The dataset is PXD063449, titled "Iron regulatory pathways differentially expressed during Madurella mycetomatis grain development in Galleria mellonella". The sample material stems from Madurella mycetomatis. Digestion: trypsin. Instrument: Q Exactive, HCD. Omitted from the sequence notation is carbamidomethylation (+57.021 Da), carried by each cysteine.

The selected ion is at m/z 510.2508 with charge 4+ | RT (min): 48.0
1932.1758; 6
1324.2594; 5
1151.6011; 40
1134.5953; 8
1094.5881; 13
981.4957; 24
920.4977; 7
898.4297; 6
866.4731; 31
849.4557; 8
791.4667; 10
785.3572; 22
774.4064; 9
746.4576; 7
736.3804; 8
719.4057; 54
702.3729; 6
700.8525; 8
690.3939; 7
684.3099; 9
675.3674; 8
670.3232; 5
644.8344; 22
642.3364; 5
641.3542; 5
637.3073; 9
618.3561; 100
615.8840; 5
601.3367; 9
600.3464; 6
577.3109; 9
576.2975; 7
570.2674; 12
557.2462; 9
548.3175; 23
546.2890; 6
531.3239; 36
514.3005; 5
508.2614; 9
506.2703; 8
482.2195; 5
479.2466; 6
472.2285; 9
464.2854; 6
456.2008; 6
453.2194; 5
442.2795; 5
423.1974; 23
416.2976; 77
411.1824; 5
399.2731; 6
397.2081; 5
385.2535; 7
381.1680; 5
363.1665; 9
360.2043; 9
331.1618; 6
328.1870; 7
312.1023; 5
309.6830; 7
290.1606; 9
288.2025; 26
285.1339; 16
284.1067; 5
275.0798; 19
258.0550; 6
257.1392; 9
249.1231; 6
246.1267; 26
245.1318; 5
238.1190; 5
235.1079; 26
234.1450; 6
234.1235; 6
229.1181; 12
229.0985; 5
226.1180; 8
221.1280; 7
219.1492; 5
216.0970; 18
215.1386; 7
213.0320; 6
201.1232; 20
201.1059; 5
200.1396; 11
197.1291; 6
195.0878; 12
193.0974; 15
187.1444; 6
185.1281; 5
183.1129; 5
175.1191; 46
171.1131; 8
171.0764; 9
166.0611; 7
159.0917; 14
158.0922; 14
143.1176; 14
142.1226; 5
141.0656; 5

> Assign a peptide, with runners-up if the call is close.
#1 NCLTNFHGLDFTSDKLR (99%)

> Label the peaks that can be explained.
mz,ion
143.1176,internal-GL-CO
158.0922,y1-NH3
171.1131,internal-GL
175.1191,y1
187.1444,internal-LT-CO
195.0878,internal-HG
197.1291,internal-LT-H2O
200.1396,y3-NH3²⁺
201.1232,internal-LD-CO
215.1386,internal-LT
216.0970,internal-TN
221.1280,internal-FT-CO
229.1181,internal-LD
249.1231,internal-FT
257.1392,internal-FH-CO
258.0550,b2-NH3
275.0798,b2
285.1339,internal-FH
288.2025,y2
309.6830,y5²⁺
331.1618,internal-SDK
360.2043,y6²⁺
363.1665,internal-TNF
399.2731,y3-NH3
416.2976,y3
423.1974,internal-HGLD
456.2008,internal-NFHG
479.2466,y12³⁺
514.3005,y4-NH3
531.3239,y4
576.2975,y10²⁺
600.3464,y5-H2O
601.3367,y5-NH3
618.3561,y5
644.8344,y11²⁺
702.3729,y6-NH3
719.4057,y6
849.4557,y7-NH3
866.4731,y7
981.4957,y8
1094.5881,y9
1151.6011,y10

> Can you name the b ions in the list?
b2.

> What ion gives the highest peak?
At m/z 618.3561 the ion is y5, which denotes the last 5 residues (SDKLR), charge 1+.

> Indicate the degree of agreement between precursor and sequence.
The theoretical value, m/z 510.2507, yields a relative error of +0.1 ppm.

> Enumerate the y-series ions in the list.
y1, y2, y3, y4, y5, y6, y7, y8, y9, y10, y11 and y12.